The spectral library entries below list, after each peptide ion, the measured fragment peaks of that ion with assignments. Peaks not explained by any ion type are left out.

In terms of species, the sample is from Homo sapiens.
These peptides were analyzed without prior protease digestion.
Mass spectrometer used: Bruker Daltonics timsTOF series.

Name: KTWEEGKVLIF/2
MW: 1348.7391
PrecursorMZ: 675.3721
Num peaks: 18
416.226 2 b3
470.742 1 b8-H2O 2+
545.271 3 b4
713.307 3 b6-H2O
731.329 4 b6
859.426 9 b7
916.517 4 y8-H2O
934.525 5 y8
940.477 4 b8-H2O
958.493 15 b8
1043.586 9 a9
1071.581 31 b9
1120.602 5 y9
1156.662 26 a10
1166.646 2 b10-H2O
1184.645 22 b10
1221.644 2 y10
1349.733 100 parent
Certainty: 99%

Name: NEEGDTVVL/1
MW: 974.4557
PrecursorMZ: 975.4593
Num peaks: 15
403.141 6 int(EGDT)
413.126 12 b4-NH3
527.167 14 b5-H2O
528.155 8 b5-NH3
545.178 37 b5
618.236 9 a6
628.216 67 b6-H2O
646.224 66 b6
717.300 18 a7
727.281 92 b7-H2O
745.293 100 b7
816.363 10 a8
826.352 32 b8-H2O
844.362 56 b8
958.437 9 parent-NH3
Certainty: 99%

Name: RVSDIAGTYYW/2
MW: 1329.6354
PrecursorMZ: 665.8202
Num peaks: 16
343.210 7 b3
368.160 8 y2
393.170 4 int(AGTY)
400.704 7 b8 2+
473.740 5 b9-NH3 2+
563.775 11 b10 2+
571.311 5 b5
642.350 20 b6
772.428 12 a8
782.411 40 b8-H2O
800.427 40 b8
935.494 12 a9
945.459 12 b9-H2O
963.484 100 b9
1126.543 79 b10
1127.560 12 b10 M+1
Certainty: 99%